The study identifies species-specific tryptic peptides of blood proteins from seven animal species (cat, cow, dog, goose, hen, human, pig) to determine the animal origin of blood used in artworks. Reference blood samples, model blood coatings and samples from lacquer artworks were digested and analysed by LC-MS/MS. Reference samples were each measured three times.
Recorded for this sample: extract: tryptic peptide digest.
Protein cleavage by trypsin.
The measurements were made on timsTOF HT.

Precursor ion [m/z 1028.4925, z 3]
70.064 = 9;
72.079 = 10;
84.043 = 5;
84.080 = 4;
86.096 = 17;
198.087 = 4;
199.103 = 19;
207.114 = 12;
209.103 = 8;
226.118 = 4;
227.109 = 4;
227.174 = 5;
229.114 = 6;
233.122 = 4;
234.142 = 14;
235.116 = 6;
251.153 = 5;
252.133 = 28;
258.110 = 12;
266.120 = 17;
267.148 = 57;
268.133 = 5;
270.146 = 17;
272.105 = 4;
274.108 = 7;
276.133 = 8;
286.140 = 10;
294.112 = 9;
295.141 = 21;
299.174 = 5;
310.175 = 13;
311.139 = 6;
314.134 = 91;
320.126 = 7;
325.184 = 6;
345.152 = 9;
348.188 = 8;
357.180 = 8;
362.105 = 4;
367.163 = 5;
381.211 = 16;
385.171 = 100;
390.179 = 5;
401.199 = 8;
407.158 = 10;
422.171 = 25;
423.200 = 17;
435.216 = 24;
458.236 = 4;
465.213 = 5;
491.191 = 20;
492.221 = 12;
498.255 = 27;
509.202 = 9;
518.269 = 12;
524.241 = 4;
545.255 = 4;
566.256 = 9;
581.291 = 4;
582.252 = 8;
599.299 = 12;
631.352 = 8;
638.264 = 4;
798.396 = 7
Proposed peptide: [+27.9949]-VADALTQAVAHMDDLPTAMSALSDLHAYK
P(correct): 40%
Neutral mass: 3082.456 Da
Peak annotations: 70.064 = Imm-P | 72.079 = Imm-V | 84.043 = Imm-Q-NH3 | 84.080 = Imm-K-NH3 | 86.096 = Imm-L/I | 209.103 = internal AH | 252.133 = internal PTA-H2O | 270.146 = internal PTA | 286.140 = a3 | 310.175 = y2 | 314.134 = b3 | 367.163 = b4-H2O | 381.211 = y3 | 385.171 = b4 | 401.199 = internal DALT | 498.255 = b5 | 518.269 = y4 | 581.291 = b6-H2O | 599.299 = b6 | 631.352 = y5 | 798.396 = b8